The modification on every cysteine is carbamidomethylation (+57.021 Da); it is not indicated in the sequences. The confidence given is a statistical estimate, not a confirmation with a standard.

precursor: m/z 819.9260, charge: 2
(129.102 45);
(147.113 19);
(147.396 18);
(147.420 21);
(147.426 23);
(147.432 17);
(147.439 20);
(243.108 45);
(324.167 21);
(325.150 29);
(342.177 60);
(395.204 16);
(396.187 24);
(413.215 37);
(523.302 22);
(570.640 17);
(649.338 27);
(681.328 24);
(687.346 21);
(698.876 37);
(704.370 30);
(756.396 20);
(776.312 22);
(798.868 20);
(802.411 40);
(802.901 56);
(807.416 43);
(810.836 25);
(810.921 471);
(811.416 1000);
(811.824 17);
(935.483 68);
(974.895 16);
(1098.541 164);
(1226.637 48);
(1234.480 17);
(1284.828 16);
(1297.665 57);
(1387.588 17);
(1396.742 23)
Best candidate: QNVAKYQSTSANSLK
Match confidence: near certain
Modifications: none; Molecular formula: C69H115N21O25; Mass error: +0.1 ppm; Matched intensity: 86%; Neutral mass: 1637.837 Da
Fragment ions:
* 129.102 = y1-H2O
* 147.113 = y1
* 243.108 = b2
* 324.167 = b3-H2O
* 325.150 = b3-NH3
* 342.177 = b3
* 395.204 = b4-H2O
* 396.187 = b4-NH3
* 413.215 = b4
* 523.302 = b5-H2O
* 649.338 = y12++
* 681.328 = b13-H2O++
* 687.346 = b6-NH3
* 698.876 = y13++
* 704.370 = b6
* 807.416 = y8
* 810.921 = precursor-H2O++
* 811.416 = precursor-NH3++
* 935.483 = y9
* 1098.541 = y10
* 1226.637 = y11
* 1297.665 = y12
* 1396.742 = y13

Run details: Recorded for this sample: run type: standard. Fragmentation type: HCD. No biological sample was used; the peptides were synthesised.